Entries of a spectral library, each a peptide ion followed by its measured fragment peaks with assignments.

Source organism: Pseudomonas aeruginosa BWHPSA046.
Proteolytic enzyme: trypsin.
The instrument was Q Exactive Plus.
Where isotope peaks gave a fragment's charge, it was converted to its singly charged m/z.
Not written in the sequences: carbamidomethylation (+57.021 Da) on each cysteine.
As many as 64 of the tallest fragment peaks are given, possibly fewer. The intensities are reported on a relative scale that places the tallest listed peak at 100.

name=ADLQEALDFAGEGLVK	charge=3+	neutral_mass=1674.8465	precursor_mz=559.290
1295.869 3
1199.673 5
935.481 26 y9
913.501 11
856.407 17 b8
820.456 20 y8
767.391 5
741.371 7 b7
673.387 68 y7
670.340 4
628.297 16 b6
610.286 4 b6-H2O
602.351 89 y6
579.383 3
566.613 3
557.257 23 b5
498.189 4
473.146 3
456.249 6
429.201 2 internal-EALD
428.213 8 b4
416.287 17 y4
400.219 7 a4
386.352 3
362.984 3
357.177 9 internal-DLQ
329.182 7
329.147 6 internal-QEA
314.175 2
306.367 3
300.156 16 b3
299.175 3
272.163 3 a3
258.109 8 internal-QE
246.181 9 y2
244.092 7 internal-GEG
242.150 10 internal-LQ
239.114 7
239.090 4
235.109 11
229.119 10 internal-DL
219.113 4 internal-FA
212.103 2
199.181 12
191.118 7 internal-FA-CO
188.913 2
187.072 6 b2
185.128 3 internal-AL
175.119 3
159.092 3
159.077 5 a2
157.134 8 internal-AL-CO
147.113 11 y1
141.066 4
136.075 7
130.854 2
130.087 3 y1-NH3
129.102 7 y1-H2O
127.086 2
120.081 100 imm. F
120.073 2
Confidence: 0.99